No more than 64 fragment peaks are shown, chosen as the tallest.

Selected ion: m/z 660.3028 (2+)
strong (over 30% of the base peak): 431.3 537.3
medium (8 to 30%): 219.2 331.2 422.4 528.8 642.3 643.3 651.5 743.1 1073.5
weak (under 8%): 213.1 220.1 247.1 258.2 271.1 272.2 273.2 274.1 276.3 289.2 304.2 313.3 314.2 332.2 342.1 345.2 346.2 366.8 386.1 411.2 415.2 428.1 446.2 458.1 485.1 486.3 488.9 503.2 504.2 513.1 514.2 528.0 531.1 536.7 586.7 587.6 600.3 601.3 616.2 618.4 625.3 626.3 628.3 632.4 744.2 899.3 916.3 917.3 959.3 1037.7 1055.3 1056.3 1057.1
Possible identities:
1. FVPDENGDDRR: 99%
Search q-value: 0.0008
From protein: Glutamate synthase [NADPH] large chain (gltA, P39812)
Observed mass: 1318.591 Da
Order taken from the database: F1-V2, P3-D4, E5-N6, G7-D8
Fragment annotation: 331.2 (y2), 446.2 (y3), 618.4 (y5), 431.3 (y7++), 1073.5 (y9), 537.3 (y9++), 247.1 (b2), 313.3 (y2-H2O), 600.3 (y5-H2O), 422.4 (y7-H2O++), 219.2 (a2), 651.5 (p-H2O++)

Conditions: Material from Bacillus subtilis subsp. subtilis NCIB 3610 = ATCC 6051 = DSM 10 was analysed. Experimental condition: strain: NCIB 3610; material: pellicle biofilm cells; time: 32 h. Digested with trypsin. Tandem mass spectra were obtained by HCD. The fragment scans are low resolution (about ±0.5 m/z).